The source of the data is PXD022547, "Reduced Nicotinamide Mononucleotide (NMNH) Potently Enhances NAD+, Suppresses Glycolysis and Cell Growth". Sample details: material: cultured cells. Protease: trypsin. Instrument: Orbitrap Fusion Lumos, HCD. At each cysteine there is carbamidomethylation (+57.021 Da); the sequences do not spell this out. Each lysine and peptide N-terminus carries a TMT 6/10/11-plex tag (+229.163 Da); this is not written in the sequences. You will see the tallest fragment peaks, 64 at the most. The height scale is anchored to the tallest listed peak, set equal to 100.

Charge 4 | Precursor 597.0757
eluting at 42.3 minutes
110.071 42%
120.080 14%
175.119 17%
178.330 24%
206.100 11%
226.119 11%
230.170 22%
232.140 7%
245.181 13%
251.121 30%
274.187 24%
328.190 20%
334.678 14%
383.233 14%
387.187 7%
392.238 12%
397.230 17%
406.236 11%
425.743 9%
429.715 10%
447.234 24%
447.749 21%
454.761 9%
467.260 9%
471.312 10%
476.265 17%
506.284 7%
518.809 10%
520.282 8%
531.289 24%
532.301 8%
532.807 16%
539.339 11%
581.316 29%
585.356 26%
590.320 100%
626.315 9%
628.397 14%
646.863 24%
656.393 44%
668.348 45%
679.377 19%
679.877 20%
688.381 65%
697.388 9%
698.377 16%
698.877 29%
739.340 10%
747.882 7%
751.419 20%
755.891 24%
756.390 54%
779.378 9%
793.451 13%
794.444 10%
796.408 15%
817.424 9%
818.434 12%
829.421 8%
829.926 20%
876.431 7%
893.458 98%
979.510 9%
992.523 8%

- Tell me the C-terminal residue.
  It is arginine (R).

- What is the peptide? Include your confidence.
  LQNAHTGLDLTVPQHQEVR (confidence 99%)

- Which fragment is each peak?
  110.071: imm H, 175.119: y1, 226.119: internal PQ, 230.170: tag ion, 274.187: y2, 334.678: y5^2+, 387.187: internal TGLD, 397.230: b5^2+, 447.234: y7^2+, 447.749: b6^2+, 467.260: b7-H2O^2+, 471.312: b2, 476.265: b7^2+, 531.289: y4, 532.807: b8^2+, 581.316: b9-H2O^2+, 585.356: b3, 590.320: b9^2+, 628.397: a4, 646.863: b10^2+, 656.393: b4, 668.348: y5, 688.381: b11-H2O^2+, 697.388: b11^2+, 779.378: y6-NH3, 793.451: b5, 796.408: y6, 876.431: y7-NH3, 893.458: y7, 992.523: y8

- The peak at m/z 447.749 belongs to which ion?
  mz=447.749; ion=b6^2+; description=the first 6 residues (LQNAHT), charge 2+

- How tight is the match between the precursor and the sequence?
  The calculated m/z comes out at 597.0764, for an error of -1.1 ppm.

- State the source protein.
  HCLS1-binding protein 3 (HS1BP3, Q53T59), residues 13 to 31.

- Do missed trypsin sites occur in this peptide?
  Count: 0.